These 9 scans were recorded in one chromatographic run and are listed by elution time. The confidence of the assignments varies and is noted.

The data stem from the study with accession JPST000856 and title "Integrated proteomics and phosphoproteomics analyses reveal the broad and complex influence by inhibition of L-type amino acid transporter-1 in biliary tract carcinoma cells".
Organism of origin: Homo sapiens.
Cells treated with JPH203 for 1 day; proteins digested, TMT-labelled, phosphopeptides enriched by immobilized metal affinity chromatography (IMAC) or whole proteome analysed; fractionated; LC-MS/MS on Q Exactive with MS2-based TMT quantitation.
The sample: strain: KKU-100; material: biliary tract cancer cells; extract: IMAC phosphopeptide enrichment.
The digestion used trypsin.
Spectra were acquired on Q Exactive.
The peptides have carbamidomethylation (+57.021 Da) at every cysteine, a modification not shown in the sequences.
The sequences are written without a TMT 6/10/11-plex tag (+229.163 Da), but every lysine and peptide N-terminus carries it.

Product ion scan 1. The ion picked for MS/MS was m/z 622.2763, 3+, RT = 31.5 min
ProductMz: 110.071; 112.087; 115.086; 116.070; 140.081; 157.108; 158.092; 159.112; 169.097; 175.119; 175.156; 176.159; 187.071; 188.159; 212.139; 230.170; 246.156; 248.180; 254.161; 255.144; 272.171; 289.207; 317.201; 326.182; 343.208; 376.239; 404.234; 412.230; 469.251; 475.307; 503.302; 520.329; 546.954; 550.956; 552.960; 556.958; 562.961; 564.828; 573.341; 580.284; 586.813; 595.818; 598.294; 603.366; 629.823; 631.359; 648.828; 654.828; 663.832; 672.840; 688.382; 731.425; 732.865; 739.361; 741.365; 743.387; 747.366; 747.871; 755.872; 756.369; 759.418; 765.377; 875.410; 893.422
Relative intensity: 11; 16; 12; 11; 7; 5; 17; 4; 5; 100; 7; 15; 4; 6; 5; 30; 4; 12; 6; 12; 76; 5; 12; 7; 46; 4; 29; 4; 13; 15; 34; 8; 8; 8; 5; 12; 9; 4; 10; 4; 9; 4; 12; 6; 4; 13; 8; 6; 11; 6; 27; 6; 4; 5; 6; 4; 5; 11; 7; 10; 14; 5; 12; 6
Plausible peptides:
#1 SSVQGASS[Phospho]REGS[Phospho]PAR (0.60)
#2 SSVQGAS[Phospho]SREGS[Phospho]PAR (0.40)
The site of the modification is ambiguous.
Taxon: Homo sapiens; Precursor neutral mass: 1863.807 Da
Annotation for the first candidate:
ion	m/z
y1 +R	175.119
y2 +A	246.156
y3 +P	343.208
b1 +S	317.201
b2 +S	404.234
b3 +V	503.302
b4 +Q	631.359
b5 +G	688.382
b6 +A	759.418
y1-H2O	157.108
y1-NH3	158.092
y3-NH3	326.182
y4-H3PO4	412.230
y5-H3PO4	469.251
y6-H3PO4	598.294
a1	289.207
a2	376.239
a3	475.307
a4	603.366
a6	731.425
internal PA	169.097
internal EG	187.071
immonium R-NH3	112.087
tag ion	230.170

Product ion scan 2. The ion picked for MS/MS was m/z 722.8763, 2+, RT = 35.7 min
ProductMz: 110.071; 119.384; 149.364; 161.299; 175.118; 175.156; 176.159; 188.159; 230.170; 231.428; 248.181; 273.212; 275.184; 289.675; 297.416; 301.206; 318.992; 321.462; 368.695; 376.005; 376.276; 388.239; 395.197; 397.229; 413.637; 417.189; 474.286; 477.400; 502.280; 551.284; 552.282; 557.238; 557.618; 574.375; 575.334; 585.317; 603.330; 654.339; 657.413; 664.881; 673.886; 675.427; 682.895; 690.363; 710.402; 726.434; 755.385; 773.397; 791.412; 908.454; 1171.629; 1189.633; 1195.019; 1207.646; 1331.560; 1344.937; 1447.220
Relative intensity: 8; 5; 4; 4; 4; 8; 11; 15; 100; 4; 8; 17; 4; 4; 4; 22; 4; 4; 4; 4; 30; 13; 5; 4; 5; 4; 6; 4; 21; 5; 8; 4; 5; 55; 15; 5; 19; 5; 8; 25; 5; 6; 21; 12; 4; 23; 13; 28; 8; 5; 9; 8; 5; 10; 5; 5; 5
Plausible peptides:
#1 ASNTST[Phospho]PTK (0.85)
#2 ASNTSTPT[Phospho]K (0.10)
The site of the modification is ambiguous.
Mods: phosphorylation on T6; Taxon: Homo sapiens; Precursor neutral mass: 1443.738 Da
Annotation for the first candidate:
ion	m/z
y1 +K	376.276
y3 +PT	574.375
y4 +T[Phospho]	755.385
b1 +A	301.206
b2 +S	388.239
b3 +N	502.280
b4 +T	603.330
b5 +S	690.363
y4-H3PO4	657.413
b4-H2O	585.317
b6-H3PO4	773.397
a1	273.212
a3	474.286
a4	575.334
prec-H3PO4++	673.886
tag ion	230.170

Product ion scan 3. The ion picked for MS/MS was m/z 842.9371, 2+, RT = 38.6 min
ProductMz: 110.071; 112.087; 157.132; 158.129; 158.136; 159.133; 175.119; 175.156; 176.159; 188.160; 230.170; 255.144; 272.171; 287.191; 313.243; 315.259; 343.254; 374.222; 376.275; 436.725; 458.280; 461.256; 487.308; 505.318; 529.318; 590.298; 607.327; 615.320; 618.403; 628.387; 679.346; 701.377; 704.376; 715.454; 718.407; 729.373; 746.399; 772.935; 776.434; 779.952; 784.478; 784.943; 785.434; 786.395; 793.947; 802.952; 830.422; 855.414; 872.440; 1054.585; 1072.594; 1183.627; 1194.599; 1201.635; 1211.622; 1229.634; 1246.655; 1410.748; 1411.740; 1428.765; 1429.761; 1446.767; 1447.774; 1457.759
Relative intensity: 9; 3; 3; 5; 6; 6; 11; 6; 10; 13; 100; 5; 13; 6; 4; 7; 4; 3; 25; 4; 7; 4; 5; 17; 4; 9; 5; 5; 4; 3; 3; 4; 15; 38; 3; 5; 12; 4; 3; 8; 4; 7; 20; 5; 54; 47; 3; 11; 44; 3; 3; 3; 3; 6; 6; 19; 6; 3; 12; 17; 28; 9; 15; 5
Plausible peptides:
#1 GSSERGS[Phospho]PIEK (0.99)
Mods: phosphorylation on S7; Taxon: Homo sapiens; Precursor neutral mass: 1683.860 Da
Annotation:
ion	m/z
y1 +K	376.275
y2 +E	505.318
y3 +I	618.403
y4 +P	715.454
b1 +G	287.191
b2 +S	374.222
b3 +S	461.256
b4 +E	590.298
b5 +R	746.399
y2-H2O	487.308
y5-H3PO4	784.478
b5-NH3	729.373
b6-NH3	786.395
b7-H3PO4	872.440
b7-H3PO4++	436.725
b10-H3PO4	1211.622
a5	718.407
prec-H3PO4++	793.947
immonium R-NH3	112.087
tag ion	230.170

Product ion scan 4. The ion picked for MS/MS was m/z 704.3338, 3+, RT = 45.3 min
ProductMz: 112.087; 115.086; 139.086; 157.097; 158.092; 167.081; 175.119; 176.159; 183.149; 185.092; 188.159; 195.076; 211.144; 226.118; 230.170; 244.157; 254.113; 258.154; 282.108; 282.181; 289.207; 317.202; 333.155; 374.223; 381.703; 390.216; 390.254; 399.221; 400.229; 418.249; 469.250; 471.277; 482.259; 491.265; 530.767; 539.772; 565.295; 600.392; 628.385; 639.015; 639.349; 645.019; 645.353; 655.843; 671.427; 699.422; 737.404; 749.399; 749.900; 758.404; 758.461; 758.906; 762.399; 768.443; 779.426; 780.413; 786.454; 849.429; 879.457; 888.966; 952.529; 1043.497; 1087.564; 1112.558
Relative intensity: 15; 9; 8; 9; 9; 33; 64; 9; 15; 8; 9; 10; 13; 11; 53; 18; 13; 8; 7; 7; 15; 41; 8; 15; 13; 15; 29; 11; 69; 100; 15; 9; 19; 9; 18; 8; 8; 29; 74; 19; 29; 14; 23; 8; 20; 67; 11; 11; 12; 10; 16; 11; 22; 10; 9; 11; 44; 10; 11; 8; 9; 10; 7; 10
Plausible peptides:
#1 STPLASPS[Phospho]PSPGRS[Phospho]PQR (0.80)
#2 STPLASPS[Phospho]PS[Phospho]PGRSPQR (0.10)
#3 STPLASPSPS[Phospho]PGRS[Phospho]PQR (0.05)
The site of the modification is ambiguous.
Taxon: Homo sapiens; Precursor neutral mass: 2109.980 Da
Annotation for the first candidate:
ion	m/z
y1 +R	175.119
y3 +PQ	400.229
b1 +S	317.202
b2 +T	418.249
b4 +PL	628.385
b5 +A	699.422
b6 +S	786.454
y1-NH3	158.092
y4-H3PO4	469.250
y7-H3PO4	779.426
y7-H3PO4++	390.216
y9-H3PO4++	482.259
b6-H2O	768.443
b8-H3PO4	952.529
a1	289.207
a2	390.254
a4	600.392
a5	671.427
a6	758.461
internal SP-CO	157.097
internal SP-H2O	167.081
internal PL-CO	183.149
internal SP	185.092
internal PL	211.144
internal PQ	226.118
internal PLA	282.181
immonium R-NH3	112.087
tag ion	230.170

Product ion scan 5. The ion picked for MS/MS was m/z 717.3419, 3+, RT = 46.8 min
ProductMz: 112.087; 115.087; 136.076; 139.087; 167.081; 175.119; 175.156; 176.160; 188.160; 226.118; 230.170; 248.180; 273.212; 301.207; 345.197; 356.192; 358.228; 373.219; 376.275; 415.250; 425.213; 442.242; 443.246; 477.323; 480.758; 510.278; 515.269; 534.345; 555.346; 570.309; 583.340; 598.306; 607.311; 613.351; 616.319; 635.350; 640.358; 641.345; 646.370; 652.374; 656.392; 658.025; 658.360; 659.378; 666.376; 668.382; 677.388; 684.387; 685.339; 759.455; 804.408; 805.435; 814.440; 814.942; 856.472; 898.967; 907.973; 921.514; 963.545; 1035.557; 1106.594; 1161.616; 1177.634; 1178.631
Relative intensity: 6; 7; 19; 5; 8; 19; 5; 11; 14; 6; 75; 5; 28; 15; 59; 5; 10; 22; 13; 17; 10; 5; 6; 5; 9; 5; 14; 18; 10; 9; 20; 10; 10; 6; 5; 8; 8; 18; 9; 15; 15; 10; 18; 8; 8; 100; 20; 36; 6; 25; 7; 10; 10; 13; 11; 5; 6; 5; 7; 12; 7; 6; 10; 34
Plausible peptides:
#1 DPAGAYRS[Phospho]PS[Phospho]PQGTK (0.99)
Mods: phosphorylation on S8 and phosphorylation on S10; Taxon: Homo sapiens; Precursor neutral mass: 2149.004 Da
Annotation:
ion	m/z
y1 +K	376.275
y2 +T	477.323
y3 +G	534.345
y5 +PQ	759.455
b1 +D	345.197
b4 +PAG	570.309
b5 +A	641.345
b6 +Y	804.408
b7++ +R	480.758
b8-H3PO4++	515.269
a5	613.351
internal PAG	226.118
internal PAGAYR	616.319
immonium R-NH3	112.087
immonium Y	136.076
tag ion	230.170

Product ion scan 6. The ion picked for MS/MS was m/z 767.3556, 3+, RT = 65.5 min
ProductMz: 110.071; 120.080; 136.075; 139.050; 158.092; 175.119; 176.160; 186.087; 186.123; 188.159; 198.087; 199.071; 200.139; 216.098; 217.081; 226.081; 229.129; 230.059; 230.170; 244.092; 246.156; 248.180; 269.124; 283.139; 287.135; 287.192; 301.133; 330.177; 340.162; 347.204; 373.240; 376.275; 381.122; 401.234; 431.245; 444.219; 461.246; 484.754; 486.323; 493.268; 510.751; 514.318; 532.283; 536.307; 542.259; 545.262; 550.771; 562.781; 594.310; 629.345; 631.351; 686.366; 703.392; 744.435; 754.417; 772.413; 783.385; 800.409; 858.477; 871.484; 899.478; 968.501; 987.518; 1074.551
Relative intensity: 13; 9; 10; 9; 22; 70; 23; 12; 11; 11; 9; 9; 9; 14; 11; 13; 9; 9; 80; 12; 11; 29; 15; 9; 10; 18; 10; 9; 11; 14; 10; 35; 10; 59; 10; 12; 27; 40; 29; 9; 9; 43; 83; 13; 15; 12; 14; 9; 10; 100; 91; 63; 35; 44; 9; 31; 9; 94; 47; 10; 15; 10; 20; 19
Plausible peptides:
#1 GNIDGNVS[Phospho]CSENLVANTAR (0.98)
Mods: phosphorylation on S8; Taxon: Homo sapiens; Precursor neutral mass: 2299.045 Da
Annotation:
ion	m/z
y1 +R	175.119
y2 +A	246.156
y3 +T	347.204
y4 +N	461.246
y5 +A	532.283
y6 +V	631.351
y7 +L	744.435
y8 +N	858.477
y9 +E	987.518
y10 +S	1074.551
b1 +G	287.192
b2 +N	401.234
b3 +I	514.318
b4 +D	629.345
b5 +G	686.366
b6 +N	800.409
b7 +V	899.478
y1-NH3	158.092
y2-NH3	229.129
y3-NH3	330.177
y4-NH3	444.219
b6-NH3	783.385
b8-H3PO4	968.501
a2	373.240
a3	486.323
a6	772.413
a7	871.484
internal AN	186.087
internal NT-H2O	198.087
internal SE-H2O	199.071
internal NT	216.098
internal SE	217.081
internal EN-H2O	226.081
internal EN	244.092
internal ANT-H2O	269.124
internal ANT	287.135
tag ion	230.170

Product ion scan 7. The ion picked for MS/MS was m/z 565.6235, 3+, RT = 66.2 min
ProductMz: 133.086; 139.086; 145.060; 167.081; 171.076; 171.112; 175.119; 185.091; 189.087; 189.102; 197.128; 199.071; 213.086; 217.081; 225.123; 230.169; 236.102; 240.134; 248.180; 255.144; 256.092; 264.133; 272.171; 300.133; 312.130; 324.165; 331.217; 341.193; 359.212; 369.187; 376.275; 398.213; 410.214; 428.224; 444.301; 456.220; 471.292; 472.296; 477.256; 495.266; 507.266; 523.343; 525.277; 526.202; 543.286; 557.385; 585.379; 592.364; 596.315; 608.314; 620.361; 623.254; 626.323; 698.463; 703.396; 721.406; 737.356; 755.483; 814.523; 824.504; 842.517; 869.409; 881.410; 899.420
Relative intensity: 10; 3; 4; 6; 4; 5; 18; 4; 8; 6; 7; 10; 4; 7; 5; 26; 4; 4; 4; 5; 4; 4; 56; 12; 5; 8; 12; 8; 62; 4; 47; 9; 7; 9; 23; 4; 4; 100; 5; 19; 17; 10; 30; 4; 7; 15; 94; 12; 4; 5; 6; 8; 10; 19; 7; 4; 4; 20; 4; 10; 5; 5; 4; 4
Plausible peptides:
#1 ELILGSETPSS[Phospho]PR (0.95)
Mods: phosphorylation on S11; Taxon: Homo sapiens; Precursor neutral mass: 1693.849 Da
Annotation:
ion	m/z
y1 +R	175.119
y2 +P	272.171
y4 +SS[Phospho]	526.202
y5 +P	623.254
y5++	312.130
b1 +E	359.212
b2 +L	472.296
b3 +I	585.379
b4 +L	698.463
b5 +G	755.483
b6 +S	842.517
y2-NH3	255.144
y3-H3PO4	341.193
y4-H3PO4	428.224
y5-H3PO4	525.277
y6-H3PO4	626.323
y9-H3PO4	899.420
b6-H2O	824.504
a1	331.217
a2	444.301
a3	557.385
a6	814.523
internal GS	145.060
internal PS-H2O	167.081
internal LG	171.112
internal PS	185.091
internal SE-CO	189.087
internal SE-H2O	199.071
internal SE	217.081
tag ion	230.169

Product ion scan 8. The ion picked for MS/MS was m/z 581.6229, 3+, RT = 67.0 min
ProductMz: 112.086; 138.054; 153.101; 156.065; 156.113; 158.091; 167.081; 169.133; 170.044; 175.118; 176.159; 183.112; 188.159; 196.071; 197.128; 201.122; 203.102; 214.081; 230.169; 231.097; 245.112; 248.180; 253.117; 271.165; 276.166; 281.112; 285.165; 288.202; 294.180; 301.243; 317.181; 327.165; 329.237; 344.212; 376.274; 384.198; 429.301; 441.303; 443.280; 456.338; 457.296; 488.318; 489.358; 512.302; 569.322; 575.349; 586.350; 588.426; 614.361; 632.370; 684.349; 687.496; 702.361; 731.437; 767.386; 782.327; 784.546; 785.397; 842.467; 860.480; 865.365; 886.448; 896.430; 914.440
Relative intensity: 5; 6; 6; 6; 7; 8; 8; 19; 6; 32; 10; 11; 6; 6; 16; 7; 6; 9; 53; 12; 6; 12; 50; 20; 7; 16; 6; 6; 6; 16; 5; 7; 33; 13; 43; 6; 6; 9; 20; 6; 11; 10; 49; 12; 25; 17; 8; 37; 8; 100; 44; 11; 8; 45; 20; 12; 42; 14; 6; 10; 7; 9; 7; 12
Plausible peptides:
#1 VNS[Phospho]GDTEVGSSLLR (0.99)
Mods: phosphorylation on S3; Taxon: Homo sapiens; Precursor neutral mass: 1741.847 Da
Annotation:
ion	m/z
y1 +R	175.118
y2 +L	288.202
y4 +SL	488.318
y5 +S	575.349
y6 +G	632.370
y7 +V	731.437
y8 +E	860.480
b1 +V	329.237
b2 +N	443.280
b5 +S[Phospho]GD	782.327
y1-NH3	158.091
y6-H2O	614.361
y8-H2O	842.467
b3-H3PO4	512.302
b4-H3PO4	569.322
b5-H3PO4	684.349
b6-H3PO4	785.397
b6-H2O	865.365
b7-H3PO4	914.440
a1	301.243
internal SL-H2O	183.112
internal SL	201.122
internal TE-CO	203.102
internal TE	231.097
immonium R-NH3	112.086
tag ion	230.169

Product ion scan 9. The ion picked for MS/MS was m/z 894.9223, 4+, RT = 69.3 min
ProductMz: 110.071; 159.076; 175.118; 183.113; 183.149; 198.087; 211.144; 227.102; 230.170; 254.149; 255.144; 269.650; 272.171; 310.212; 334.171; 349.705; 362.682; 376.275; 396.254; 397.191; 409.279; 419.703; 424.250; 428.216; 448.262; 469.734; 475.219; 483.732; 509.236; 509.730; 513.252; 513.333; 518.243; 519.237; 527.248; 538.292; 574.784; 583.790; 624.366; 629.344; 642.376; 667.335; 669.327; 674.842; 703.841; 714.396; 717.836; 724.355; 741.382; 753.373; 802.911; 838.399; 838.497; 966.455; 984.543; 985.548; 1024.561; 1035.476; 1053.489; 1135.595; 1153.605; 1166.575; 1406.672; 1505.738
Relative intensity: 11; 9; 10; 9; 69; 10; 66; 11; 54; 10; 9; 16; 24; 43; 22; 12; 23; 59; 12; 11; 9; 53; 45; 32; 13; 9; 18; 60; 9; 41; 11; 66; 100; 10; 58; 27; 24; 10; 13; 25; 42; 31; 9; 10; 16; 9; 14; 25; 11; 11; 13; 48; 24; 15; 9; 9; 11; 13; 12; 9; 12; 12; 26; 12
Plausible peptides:
#1 GHNEGNQSLIS[Phospho]AEPIVVSS[Phospho]DEEGPVEHK (0.65)
#2 GHNEGNQSLIS[Phospho]AEPIVVS[Phospho]SDEEGPVEHK (0.25)
#3 GHNEGNQSLISAEPIVVS[Phospho]S[Phospho]DEEGPVEHK (0.05)
The site of the modification is ambiguous.
Taxon: Homo sapiens; Precursor neutral mass: 3575.660 Da
Annotation for the first candidate:
ion	m/z
y1 +K	376.275
y2 +H	513.333
y3 +E	642.376
y5 +PV	838.497
y6++ +G	448.262
y7 +E	1024.561
y8 +E	1153.605
b2 +GH	424.250
b3 +N	538.292
b3++	269.650
b4 +E	667.335
b4++	334.171
b5 +G	724.355
b5++	362.682
b6 +N	838.399
b6++	419.703
b7 +Q	966.455
b7++	483.732
b8 +S	1053.489
b8++	527.248
b9 +L	1166.575
b9++	583.790
y3-H2O	624.366
y8-H2O	1135.595
y10-H3PO4++	669.327
y24-H3PO4++	1406.672
b7-NH3++	475.219
b8-H2O	1035.476
b8-H2O++	518.243
b9-H2O++	574.784
b11-H3PO4++	674.842
a2	396.254
internal PI-CO	183.149
internal PI	211.144
internal EP	227.102
internal GPV	254.149
internal PIV	310.212
internal PIVV	409.279
immonium H	110.071
tag ion	230.170